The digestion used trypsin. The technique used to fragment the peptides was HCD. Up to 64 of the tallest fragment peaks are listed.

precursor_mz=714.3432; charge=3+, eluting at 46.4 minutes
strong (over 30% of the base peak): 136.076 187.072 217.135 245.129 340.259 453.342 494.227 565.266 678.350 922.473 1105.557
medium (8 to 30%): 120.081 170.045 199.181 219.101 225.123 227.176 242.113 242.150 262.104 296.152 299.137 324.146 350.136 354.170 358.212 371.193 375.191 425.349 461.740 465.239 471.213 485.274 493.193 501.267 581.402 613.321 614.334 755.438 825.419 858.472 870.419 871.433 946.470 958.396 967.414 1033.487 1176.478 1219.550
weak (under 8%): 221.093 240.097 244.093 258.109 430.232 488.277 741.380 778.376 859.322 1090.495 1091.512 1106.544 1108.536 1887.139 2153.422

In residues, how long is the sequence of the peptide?
The peptide is 18 residues long.

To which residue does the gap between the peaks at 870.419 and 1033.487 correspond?
Observed difference: 163.068. Matching residue: tyrosine (Y). Residue mass: 163.063.

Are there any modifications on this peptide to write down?
The answer is yes: oxidation on M16.

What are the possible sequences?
{"LQELEQEYGEPFLAAM[Oxidation]EK": "firm, 99%"}

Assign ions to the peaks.
922.47,y(8)
136.08,imm Y
565.27,y(5)
678.35,y(6)
217.14,int(PF-CO)
245.13,int(PF)
494.23,y(4)
187.07,int(GE)
870.42,b(7)
825.42,y(7)
242.15,b(2)
371.19,b(3)
858.47,y(8)-CH4SO
461.74,y(8)++
1219.55,b(10)
120.08,imm F
350.14,int(EYG)
613.32,b(5)
501.27,y(5)-CH4SO
1033.49,b(8)
354.17,b(3)-NH3
358.21,int(PFL)
225.12,b(2)-NH3
221.09,int(YG)
258.11,int(QE)
1108.54,y(10)
741.38,b(6)
1091.51,y(10)-NH3
430.23,y(4)-CH4SO
240.10,int(QE-H2O)

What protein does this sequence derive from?
TERF1-interacting nuclear factor 2 (TINF2, Q9BSI4), residues 132 to 149.

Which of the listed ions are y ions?
y4, y5, y6, y7, y8 and y10.

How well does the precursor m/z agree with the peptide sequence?
Calculated m/z 714.3418 implies an error of +2.0 ppm.